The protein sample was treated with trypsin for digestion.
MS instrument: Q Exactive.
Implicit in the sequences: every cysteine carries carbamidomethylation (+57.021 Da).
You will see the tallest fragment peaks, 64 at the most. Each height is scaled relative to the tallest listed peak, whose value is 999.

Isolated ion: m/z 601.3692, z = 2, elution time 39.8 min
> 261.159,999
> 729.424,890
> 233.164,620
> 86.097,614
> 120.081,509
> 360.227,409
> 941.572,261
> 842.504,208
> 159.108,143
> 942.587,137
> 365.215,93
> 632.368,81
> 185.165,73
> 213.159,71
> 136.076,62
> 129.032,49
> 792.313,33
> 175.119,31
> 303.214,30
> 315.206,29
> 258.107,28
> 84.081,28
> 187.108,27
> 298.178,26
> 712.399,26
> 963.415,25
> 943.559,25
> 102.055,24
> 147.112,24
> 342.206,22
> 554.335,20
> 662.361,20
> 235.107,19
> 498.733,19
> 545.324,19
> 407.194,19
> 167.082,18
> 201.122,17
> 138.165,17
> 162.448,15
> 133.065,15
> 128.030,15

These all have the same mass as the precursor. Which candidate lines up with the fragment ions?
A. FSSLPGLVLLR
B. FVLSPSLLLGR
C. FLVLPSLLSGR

Choice C (FLVLPSLLSGR).

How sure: 0.99
Fragment matches: y1 at 175.119 | y6 at 632.368 | y7 at 729.424 | y7++ at 365.215 | y8 at 842.504 | y9 at 941.572 | b2 at 261.159 | b3 at 360.227 | y7-NH3 at 712.399 | a2 at 233.164 | int LV-CO at 185.165 | int SL at 201.122 | int LV at 213.159 | int LPS at 298.178 | Imm-L/I at 86.097 | Imm-F at 120.081